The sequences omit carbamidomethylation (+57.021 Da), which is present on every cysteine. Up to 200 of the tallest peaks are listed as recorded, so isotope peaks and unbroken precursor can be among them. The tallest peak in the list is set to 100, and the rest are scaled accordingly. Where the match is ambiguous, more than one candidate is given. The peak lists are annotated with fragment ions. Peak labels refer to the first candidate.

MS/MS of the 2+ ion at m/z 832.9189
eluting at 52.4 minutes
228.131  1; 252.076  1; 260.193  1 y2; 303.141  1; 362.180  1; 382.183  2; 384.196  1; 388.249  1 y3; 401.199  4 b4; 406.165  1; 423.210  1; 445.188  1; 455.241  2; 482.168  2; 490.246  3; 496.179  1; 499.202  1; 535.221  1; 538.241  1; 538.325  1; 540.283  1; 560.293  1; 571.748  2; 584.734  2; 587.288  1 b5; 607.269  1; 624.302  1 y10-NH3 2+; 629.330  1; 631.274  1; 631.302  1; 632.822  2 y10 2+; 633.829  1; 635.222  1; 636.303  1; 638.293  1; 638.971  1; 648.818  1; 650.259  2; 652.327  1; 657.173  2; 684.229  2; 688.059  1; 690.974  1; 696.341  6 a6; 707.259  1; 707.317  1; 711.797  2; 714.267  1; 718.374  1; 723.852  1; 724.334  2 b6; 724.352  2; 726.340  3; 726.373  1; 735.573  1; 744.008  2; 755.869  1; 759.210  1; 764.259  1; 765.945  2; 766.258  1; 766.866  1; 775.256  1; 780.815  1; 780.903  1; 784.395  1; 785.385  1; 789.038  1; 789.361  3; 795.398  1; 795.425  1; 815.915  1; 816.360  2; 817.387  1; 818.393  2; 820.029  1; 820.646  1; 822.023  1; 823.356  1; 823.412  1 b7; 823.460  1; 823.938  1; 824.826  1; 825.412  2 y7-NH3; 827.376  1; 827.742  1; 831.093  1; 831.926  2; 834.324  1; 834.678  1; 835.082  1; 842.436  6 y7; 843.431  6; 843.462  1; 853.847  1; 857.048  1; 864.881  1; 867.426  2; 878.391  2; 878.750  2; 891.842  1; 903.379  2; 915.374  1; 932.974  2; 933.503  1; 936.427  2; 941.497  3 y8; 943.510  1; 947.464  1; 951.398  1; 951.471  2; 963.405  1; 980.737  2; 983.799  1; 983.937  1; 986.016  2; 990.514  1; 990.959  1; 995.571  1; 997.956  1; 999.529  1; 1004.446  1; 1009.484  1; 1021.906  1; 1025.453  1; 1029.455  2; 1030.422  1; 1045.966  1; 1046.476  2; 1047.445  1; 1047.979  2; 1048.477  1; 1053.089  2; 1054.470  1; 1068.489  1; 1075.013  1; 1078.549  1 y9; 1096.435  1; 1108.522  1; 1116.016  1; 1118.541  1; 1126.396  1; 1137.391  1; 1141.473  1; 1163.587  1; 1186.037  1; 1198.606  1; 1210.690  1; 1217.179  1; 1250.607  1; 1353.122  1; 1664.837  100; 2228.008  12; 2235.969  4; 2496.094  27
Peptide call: DVSVWHVPNNEQLK
Confidence in the match: good
Alternative assignments: none found
Modifications: none
Elemental formula: C74H113N21O23
Calculated mass: 1663.8318 Da
Mass error: -5.1 ppm
Matched intensity: 9%
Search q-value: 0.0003

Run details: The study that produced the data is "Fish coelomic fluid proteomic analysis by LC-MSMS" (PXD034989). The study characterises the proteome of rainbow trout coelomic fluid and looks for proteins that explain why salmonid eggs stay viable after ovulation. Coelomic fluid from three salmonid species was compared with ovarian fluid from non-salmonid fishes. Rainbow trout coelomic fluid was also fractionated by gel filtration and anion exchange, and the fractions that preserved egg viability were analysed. Proteolysis: trypsin. The experiment used timsTOF Pro as its mass spectrometer.